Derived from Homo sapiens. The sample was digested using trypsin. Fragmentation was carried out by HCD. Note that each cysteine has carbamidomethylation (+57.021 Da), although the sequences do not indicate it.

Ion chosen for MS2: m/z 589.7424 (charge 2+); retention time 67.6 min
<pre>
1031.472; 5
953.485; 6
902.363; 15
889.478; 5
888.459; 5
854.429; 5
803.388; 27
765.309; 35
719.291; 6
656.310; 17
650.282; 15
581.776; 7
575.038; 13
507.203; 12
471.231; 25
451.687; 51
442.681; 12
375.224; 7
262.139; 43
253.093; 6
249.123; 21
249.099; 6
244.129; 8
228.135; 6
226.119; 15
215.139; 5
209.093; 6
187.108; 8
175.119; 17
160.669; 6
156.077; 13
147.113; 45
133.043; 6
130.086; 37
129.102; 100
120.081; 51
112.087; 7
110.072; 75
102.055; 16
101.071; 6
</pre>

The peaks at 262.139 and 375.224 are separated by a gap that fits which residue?
A residue mass of 113.084, that of leucine or isoleucine (L/I), matches the observed gap of 113.085.

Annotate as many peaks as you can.
y1 +K 147.113, y2 +D 262.139, y3 +L 375.224, y5 +DC 650.282, y6 +N[Deamidated] 765.309, y7 +H 902.363, y7(2+) 451.687, y1-18 129.102, y1-17 130.086, y2-18 244.129, y7-18(2+) 442.681, y8-18(2+) 507.203, a2 249.123, internal-HN[Deamidated] 253.093, immonium E 102.055, immonium H 110.072, immonium F 120.081, immonium C(cam) 133.043

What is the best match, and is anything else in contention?
FEHN[Deamidated]DCLDK, probability 99%